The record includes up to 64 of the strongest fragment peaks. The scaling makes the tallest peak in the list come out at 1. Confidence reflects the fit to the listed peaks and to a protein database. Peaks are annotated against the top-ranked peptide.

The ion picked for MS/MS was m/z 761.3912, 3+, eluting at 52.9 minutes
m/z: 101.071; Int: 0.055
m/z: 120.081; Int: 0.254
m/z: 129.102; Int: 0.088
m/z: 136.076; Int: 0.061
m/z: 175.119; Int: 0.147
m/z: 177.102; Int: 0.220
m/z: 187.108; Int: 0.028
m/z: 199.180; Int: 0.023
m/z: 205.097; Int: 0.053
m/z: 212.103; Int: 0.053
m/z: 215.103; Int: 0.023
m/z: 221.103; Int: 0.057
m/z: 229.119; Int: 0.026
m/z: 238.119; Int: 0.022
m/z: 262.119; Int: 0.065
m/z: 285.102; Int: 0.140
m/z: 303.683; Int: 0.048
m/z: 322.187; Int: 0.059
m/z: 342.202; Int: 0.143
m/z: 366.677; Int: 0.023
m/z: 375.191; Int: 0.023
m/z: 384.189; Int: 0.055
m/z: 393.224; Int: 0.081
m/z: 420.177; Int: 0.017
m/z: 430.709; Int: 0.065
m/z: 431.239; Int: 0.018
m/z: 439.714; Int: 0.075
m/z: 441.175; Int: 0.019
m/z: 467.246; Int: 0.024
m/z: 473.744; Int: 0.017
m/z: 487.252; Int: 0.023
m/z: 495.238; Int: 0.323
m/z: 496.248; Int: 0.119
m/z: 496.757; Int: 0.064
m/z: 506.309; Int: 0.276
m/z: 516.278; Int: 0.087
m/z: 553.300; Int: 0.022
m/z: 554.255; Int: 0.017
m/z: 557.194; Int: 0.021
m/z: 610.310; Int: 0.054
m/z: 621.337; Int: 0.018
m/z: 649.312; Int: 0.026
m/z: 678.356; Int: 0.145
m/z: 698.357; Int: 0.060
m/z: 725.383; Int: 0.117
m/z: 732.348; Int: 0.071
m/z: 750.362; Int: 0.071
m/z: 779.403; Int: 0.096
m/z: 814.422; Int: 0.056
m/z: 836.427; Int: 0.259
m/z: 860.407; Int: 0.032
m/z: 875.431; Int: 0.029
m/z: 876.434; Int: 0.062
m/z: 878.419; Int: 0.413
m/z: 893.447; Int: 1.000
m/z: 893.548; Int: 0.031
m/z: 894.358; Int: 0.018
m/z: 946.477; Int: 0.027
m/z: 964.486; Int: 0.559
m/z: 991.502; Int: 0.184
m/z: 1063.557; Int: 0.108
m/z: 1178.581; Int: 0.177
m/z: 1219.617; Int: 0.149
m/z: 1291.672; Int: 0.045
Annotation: 175.12 y(1)+, 322.19 y(2)+, 393.22 y(3)+, 506.31 y(4)+, 621.34 y(5)+, 678.36 y(6)+, 779.40 y(7)+, 836.43 y(8)+, 893.45 y(9)+, 964.49 y(10)+, 1063.56 y(11)+, 1178.58 y(12)+, 1291.67 y(13)+, 285.10 b(2)+, 495.24 b(4)+, 649.31 b(6)+, 750.36 b(7)+, 878.42 b(8)+, 439.71 b(8)++, 991.50 b(9)+, 1219.62 b(11)+, 610.31 b(11)++, 875.43 y(9)-H2O+, 946.48 y(10)-H2O+, 473.74 y(10)-H2O++, 221.10 b(2)-CH4SO+, 431.24 b(4)-CH4SO+, 732.35 b(7)-H2O+, 366.68 b(7)-H2O++, 814.42 b(8)-CH4SO+, 860.41 b(8)-H2O+, 430.71 b(8)-H2O++, 487.25 b(9)-H2O++, 467.25 a(4)+, 187.11 DV-CO internal, 215.10 DV internal, 229.12 LD internal, 342.20 LLD internal, 384.19 PGTQ internal, 101.07 imm(Q), 120.08 imm(F)
Putative IDs: {"M[Oxidation]HPLPGTQLLDVAGGTGDIAFR": 0.99}
PTMs: oxidation on M1
Backbone bonds with an ion: 18 of 21
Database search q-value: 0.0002
From protein: 2-methoxy-6-polyprenyl-1,4-benzoquinol methylase, mitochondrial (COQ5, Q5HYK3)
Position in protein: 102-123
Species: Homo sapiens

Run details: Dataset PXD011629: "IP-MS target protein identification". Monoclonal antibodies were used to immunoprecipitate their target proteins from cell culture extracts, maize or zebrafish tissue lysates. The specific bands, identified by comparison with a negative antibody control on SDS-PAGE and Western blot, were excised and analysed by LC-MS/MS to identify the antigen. Conditions of this sample: material: SDS-PAGE gel band of immunoprecipitate; treatment: immunoprecipitation with monoclonal antibody; extract: antibody pull-down, in-gel digest. Enzyme: trypsin. Fragmentation: HCD.